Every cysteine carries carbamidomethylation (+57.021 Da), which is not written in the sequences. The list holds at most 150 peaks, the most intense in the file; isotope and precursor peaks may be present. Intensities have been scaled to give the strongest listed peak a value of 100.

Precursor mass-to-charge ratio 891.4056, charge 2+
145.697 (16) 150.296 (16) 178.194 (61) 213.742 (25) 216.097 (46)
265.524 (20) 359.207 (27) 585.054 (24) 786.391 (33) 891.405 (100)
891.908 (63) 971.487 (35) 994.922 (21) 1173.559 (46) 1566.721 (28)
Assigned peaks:
| m/z | ion |
|---|---|
| 359.207 | y_3 |
| 786.391 | y_7 |
| 971.487 | y_9 |
| 1173.559 | y_11 |
| 1566.721 | y_14 |
| 216.097 | b_2 |
| 891.405 | precursor(2+) |
| 891.908 | precursor(2+)+i |
Peptide candidates: {"SQTYESDGKNQANPSR": "probable, 90%"}
PTMs: none | Precursor mass error: -0.5 ppm | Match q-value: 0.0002 | Protein: Disintegrin and metalloproteinase domain-containing protein 9 (ADAM9, Q13443) | Organism: Homo sapiens | Precursor neutral mass: 1780.797 Da | Residues whose order the peaks leave open: S1-Q2, T3-E5, S6-D7, G8-K9, N10-N13, P14-R16

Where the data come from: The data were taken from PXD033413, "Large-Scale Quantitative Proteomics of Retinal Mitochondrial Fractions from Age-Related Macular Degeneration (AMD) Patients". Sample organism: Homo sapiens. Sample details: material: retinal pigment epithelium, organelle-enriched fraction; clinical group: no AMD (Minnesota Grading System stage 1). Protease used: trypsin. Instrument of acquisition: Orbitrap Fusion Lumos.